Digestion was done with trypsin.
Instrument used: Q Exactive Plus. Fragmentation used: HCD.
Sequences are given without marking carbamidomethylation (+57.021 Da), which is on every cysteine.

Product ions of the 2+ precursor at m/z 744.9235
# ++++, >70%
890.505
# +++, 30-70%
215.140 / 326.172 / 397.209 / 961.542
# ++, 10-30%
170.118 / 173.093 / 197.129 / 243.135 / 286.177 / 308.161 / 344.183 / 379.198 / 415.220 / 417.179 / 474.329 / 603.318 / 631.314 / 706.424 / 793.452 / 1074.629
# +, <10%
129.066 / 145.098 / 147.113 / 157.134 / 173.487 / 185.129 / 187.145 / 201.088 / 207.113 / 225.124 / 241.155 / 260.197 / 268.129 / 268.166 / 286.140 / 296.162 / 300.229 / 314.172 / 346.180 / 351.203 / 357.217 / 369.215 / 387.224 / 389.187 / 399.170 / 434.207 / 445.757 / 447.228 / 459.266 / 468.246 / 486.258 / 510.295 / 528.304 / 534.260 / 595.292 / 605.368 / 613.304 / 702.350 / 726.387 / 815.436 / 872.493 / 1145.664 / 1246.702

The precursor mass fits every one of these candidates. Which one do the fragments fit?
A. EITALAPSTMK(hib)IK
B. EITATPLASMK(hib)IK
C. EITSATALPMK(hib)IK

Choice A, EITALAPSTMK(hib)IK. Matched ions (b and y): 16 for A, 10 for B and 8 for C.

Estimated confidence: strong, 90%
Peak annotations: 145.10 [int TA-CO], 147.11 [y1], 157.13 [int AL-CO], 173.09 [int TA], 185.13 [int AL], 215.14 [a2], 225.12 [b2-H2O], 243.14 [b2], 260.20 [y2], 268.13 [int PST-H2O], 268.17 [int ITA-H2O], 286.14 [int PST], 286.18 [int ITA], 326.17 [b3-H2O], 344.18 [b3], 346.18 [int MK(hib)], 357.22 [int TALA], 369.22 [int LAPS], 387.22 [a4], 397.21 [b4-H2O], 415.22 [b4], 417.18 [int PSTM], 445.76 [y7²⁺], 447.23 [int TMK(hib)], 459.27 [int MK(hib)I], 474.33 [y3], 510.30 [b5-H2O], 528.30 [b5], 534.26 [int STMK(hib)], 605.37 [y4], 631.31 [int PSTMK(hib)], 706.42 [y5], 793.45 [y6], 872.49 [y7-H2O], 890.51 [y7], 961.54 [y8], 1074.63 [y9], 1145.66 [y10], 1246.70 [y11]